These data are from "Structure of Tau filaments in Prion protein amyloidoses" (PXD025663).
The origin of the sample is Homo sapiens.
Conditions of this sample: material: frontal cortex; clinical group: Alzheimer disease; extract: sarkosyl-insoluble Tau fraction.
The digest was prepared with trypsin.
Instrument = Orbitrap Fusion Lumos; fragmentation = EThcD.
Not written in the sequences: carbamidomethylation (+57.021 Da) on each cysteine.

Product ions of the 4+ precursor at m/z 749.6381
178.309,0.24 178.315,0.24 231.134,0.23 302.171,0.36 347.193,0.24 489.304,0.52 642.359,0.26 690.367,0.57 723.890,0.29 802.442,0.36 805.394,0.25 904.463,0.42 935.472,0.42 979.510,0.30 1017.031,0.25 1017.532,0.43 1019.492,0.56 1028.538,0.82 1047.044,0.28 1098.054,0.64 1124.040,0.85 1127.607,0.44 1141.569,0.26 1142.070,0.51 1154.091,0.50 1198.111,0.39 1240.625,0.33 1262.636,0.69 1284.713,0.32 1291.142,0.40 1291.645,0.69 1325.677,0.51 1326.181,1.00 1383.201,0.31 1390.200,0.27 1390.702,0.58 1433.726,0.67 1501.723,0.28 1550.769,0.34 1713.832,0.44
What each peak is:
y5	489.304
z8	802.442
z10	1028.538
z11	1127.607
z12(2+)	642.359
z13(2+)	723.890
z19(2+)	1047.044
z21(2+)	1154.091
z24(2+)	1325.677
z25(2+)	1390.200
c3	347.193
c6	690.367
c7	805.394
c8	904.463
c9	1019.492
c14	1550.769
c15	1713.832
c16(2+)	935.472
c19(2+)	1098.054
c20(2+)	1141.569
c21(2+)	1198.111
c22(2+)	1262.636
c23(2+)	1291.142
c25(2+)	1383.201
c26(2+)	1433.726
y2-NH3	231.134
z12+H	1284.713
a3	302.171
c20(2+)+i	1142.070
c23(2+)+i	1291.645
z24(2+)+i	1326.181
z25(2+)+i	1390.702
Candidates:
* ISEELTDVDSPLPHYRVEPSLEGALTK [secure, 99%]
Mods: none
Monoisotopic mass: 2994.5186 Da
Explained intensity: 83%
Backbone bonds with an ion: 17 of 26
Protein match: Ermin (ERMN, Q8TAM6)
Location: 29-55
Precursor neutral mass: 2994.523 Da